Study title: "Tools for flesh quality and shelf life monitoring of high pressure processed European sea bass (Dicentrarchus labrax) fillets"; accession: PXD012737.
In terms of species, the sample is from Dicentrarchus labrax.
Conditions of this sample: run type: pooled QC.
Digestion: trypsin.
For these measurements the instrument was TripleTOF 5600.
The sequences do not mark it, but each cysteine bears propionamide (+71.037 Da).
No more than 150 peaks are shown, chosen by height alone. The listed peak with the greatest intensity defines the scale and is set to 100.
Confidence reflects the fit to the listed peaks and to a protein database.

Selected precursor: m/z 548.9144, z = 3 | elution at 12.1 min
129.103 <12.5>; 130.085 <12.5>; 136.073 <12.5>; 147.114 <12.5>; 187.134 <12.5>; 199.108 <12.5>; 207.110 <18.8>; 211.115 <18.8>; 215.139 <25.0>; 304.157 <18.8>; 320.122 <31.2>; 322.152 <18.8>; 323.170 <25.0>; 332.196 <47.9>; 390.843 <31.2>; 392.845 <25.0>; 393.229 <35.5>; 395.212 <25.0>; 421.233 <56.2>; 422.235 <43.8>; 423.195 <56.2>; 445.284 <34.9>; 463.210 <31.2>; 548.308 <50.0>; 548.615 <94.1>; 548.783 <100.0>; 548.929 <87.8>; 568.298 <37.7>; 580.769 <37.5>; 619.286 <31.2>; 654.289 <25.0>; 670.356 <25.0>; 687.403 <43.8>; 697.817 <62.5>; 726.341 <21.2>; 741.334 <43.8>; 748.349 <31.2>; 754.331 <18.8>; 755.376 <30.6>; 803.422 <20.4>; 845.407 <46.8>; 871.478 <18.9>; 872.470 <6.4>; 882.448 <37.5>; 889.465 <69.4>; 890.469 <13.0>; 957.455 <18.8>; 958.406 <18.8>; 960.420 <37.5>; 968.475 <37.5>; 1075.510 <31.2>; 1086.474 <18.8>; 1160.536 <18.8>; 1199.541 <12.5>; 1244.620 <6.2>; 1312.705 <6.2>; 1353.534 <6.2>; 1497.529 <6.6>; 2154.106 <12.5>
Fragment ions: 619.286 (y5), 748.349 (y6 +E), 845.407 (y7 +P), 423.195 (y7++), 960.420 (y8 +D), 1160.536 (y10 +SI), 580.769 (y10++), 697.817 (y12++ +SF), 741.334 (y13++ +S), 654.289 (b12++), 320.122 (b3-H2O), 136.073 (immonium Y)
Plausible peptides:
  YSSFSIDPESHGYR, probability 0.99
Elemental formula: C73H101N19O25; Calculated monoisotopic mass: 1643.7216 Da; Precursor mass error: -0.1 ppm; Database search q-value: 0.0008; Taxon: Dicentrarchus labrax; Order taken from the database: S3-F4, S5-I6, S10-G12, Y13-R14